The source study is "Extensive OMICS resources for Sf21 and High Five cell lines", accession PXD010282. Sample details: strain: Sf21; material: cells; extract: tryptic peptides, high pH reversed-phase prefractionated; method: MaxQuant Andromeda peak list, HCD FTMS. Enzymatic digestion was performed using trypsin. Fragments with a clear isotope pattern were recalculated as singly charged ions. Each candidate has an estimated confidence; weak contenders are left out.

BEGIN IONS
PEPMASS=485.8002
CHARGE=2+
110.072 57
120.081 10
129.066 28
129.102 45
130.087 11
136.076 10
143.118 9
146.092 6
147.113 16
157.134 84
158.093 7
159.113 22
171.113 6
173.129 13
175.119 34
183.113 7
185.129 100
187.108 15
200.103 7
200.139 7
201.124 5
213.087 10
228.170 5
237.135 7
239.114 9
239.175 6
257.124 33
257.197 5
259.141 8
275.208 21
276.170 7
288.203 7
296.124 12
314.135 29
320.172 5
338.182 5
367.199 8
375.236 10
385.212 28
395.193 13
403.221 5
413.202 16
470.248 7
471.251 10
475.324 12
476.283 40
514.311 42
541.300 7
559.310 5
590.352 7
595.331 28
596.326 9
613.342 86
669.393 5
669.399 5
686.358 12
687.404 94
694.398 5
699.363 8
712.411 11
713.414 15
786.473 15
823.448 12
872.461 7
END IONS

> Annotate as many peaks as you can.
129.102,y1-H2O
130.087,y1-NH3
147.113,y1
157.134,a2
185.129,b2
257.197,y2-H2O
275.208,y2
296.124,internal PDT-H2O
314.135,internal PDT
413.202,internal VPDT
475.324,y4
541.300,internal PDTVK
590.352,y5
669.393,y6-H2O
687.404,y6
786.473,y7

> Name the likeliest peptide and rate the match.
1. ALVPDTVKK (99%)